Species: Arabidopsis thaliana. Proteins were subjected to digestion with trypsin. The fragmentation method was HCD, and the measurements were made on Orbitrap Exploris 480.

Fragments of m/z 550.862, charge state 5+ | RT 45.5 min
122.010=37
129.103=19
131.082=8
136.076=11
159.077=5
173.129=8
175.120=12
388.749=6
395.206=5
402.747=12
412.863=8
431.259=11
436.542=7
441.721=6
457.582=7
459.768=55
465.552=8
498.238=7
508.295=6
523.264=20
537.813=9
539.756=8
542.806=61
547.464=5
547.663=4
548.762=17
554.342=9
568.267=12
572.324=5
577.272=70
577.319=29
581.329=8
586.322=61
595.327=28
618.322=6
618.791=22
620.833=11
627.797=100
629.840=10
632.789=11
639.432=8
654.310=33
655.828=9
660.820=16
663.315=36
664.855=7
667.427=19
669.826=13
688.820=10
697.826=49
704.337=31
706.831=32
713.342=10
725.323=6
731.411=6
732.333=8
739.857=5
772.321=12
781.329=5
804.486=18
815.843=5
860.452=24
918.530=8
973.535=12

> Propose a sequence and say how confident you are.
RVLGQLHGGPSSC(+45.99)SATGTNRSDQYGR 0.99

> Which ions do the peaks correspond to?
mz,ion
175.120,y1 +R
395.206,y3 +YG
523.264,y4 +Q
725.323,y6 +SD
498.238,y8(2+) +NR
548.762,y9(2+) +T
577.272,y10(2+) +G
627.797,y11(2+) +T
663.315,y12(2+) +A
706.831,y13(2+) +S
781.329,y14(2+) +C(+45.99)
554.342,b5
667.427,b6 +L
804.486,b7 +H
402.747,b7(2+)
431.259,b8(2+) +G
918.530,b9 +G
459.768,b9(2+)
508.295,b10(2+) +P
595.327,b12(2+) +SS
669.826,b13(2+) +C(+45.99)
713.342,b14(2+) +S
539.756,y9-H2O(2+)
568.267,y10-H2O(2+)
618.791,y11-H2O(2+)
654.310,y12-H2O(2+)
697.826,y13-H2O(2+)
772.321,y14-H2O(2+)
815.843,y15-H2O(2+)
542.806,b11-H2O(2+)
586.322,b12-H2O(2+)
660.820,b13-H2O(2+)
704.337,b14-H2O(2+)
739.857,b15-H2O(2+)
639.432,a6
547.464,precursor-NH3(5+)
131.082,internal SA-CO
159.077,internal SA
136.076,immonium Y
547.663,precursor-NH3(5+) isotope

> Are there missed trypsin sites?
2 (after R1 and R20).

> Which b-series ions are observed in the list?
b5, b6, b7, b8, b9, b10, b12, b13 and b14.

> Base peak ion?
Peak m/z 627.797 -> y11(2+): the last 11 residues (TGTNRSDQYGR), charge 2+.